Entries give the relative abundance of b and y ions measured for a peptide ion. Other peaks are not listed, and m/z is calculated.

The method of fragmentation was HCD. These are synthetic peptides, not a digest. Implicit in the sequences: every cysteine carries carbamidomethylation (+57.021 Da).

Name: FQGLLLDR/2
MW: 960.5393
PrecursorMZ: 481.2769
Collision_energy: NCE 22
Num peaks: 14
175.119 29 y1
276.134 486 b2
290.146 34 y2
333.156 72 b3
403.230 89 y3
407.743 82 y7++
446.240 45 b4
516.314 174 y4
559.324 18 b5
629.398 50 y5
672.408 5 b6
686.420 999 y6
787.435 5 b7
814.478 39 y7

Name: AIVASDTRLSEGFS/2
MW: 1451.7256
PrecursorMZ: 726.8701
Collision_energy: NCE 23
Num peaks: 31
106.050 33 y1
185.128 999 b2
253.118 229 y2
284.197 846 b3
310.140 129 y3
355.234 341 b4
439.182 165 y4
442.266 109 b5
464.267 23 b9++
507.783 50 b10++
526.214 142 y5
549.757 25 y10++
572.304 67 b11++
585.275 115 y11++
600.815 625 b12++
634.810 563 y12++
639.298 100 y6
658.341 48 b7
674.349 238 b13++
691.352 17 y13++
795.400 80 y7
814.442 168 b8
896.447 228 y8
927.526 263 b9
1011.474 259 y9
1014.558 246 b10
1098.506 705 y10
1143.600 324 b11
1169.543 853 y11
1200.622 580 b12
1268.612 446 y12

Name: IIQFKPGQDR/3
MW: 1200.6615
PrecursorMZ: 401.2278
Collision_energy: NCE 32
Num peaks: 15
175.119 150 y1
227.175 33 b2
286.643 40 y5++
290.146 14 y2
350.690 44 y6++
355.234 7 b3
418.204 12 y3
424.225 12 y7++
475.226 83 y4
488.254 21 y8++
544.796 23 y9++
572.279 999 y5
700.374 153 y6
847.442 117 y7
975.501 8 y8

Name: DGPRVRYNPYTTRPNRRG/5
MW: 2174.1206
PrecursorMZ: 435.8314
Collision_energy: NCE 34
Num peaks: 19
130.085 9 y3+++
173.056 36 b2
213.608 16 b4++
232.140 32 y2
286.167 44 y7+++
300.172 113 y5++
319.849 15 y8+++
341.193 41 b6++
406.555 652 y10+++
426.210 29 b4
428.747 77 y7++
444.569 96 y11+++
479.270 333 y8++
479.746 999 b8++
498.924 62 y12+++
525.278 28 b5
560.802 136 y9++
583.980 27 y14+++
609.329 108 y10++